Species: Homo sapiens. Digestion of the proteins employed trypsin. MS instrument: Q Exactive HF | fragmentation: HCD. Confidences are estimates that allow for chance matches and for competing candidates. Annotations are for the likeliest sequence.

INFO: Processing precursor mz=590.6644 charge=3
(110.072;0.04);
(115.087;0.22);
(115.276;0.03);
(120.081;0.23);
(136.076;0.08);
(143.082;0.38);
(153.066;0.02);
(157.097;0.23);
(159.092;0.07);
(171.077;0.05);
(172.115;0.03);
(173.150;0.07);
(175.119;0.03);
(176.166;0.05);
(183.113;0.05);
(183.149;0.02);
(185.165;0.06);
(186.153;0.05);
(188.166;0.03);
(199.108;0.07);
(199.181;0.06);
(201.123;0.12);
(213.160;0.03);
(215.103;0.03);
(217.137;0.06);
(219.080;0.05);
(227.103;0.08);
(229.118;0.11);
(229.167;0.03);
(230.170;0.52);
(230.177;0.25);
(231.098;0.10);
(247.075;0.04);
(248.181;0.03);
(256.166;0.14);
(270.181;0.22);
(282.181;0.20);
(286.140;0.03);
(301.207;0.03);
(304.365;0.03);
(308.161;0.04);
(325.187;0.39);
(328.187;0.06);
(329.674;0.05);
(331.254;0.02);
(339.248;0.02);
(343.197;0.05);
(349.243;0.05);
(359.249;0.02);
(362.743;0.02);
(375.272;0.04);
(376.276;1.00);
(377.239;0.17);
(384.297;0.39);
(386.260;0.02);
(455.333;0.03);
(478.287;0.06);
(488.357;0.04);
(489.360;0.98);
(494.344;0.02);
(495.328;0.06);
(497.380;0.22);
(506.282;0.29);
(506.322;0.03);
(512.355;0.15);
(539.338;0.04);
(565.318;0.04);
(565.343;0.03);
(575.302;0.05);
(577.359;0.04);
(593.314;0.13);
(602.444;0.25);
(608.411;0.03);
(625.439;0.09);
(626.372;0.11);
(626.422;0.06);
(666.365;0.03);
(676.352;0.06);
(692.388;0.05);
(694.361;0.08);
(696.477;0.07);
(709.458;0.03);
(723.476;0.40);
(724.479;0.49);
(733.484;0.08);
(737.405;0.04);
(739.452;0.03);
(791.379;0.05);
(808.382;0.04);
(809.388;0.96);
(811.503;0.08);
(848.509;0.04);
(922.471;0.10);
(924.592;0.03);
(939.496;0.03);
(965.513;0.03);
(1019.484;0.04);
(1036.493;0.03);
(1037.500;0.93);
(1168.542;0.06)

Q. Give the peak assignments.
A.
376.276 → y1+ +K[TMT6plex]
489.360 → y2+ +I
602.444 → y3+ +L
733.484 → y4+ +M
848.509 → y5+ +D
377.239 → b1+ +[TMT6plex]-F
506.282 → b2+ +E
593.314 → b3+ +S
694.361 → b4+ +T
809.388 → b5+ +D
922.471 → b6+ +L
1037.500 → b7+ +D
1168.542 → b8+ +M
359.249 → y1-NH3+
575.302 → b3-H2O+
676.352 → b4-H2O+
791.379 → b5-H2O+
1019.484 → b7-H2O+
349.243 → a1+
478.287 → a2+
565.318 → a3+
666.365 → a4+
201.123 → DL-CO internal
219.080 → DM-CO internal
229.118 → DL internal
247.075 → DM internal
120.081 → imm. F
230.170 → tag ion

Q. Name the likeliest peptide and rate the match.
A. [TMT6plex]-FESTDLDMLIK[TMT6plex]
Est. probability: 0.99

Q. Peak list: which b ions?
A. b1, b2, b3, b4, b5, b6, b7 and b8.

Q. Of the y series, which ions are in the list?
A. y1, y2, y3, y4 and y5.

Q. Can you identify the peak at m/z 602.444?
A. At m/z 602.444: y3+, corresponding to the last 3 residues (LIK), charge 1+.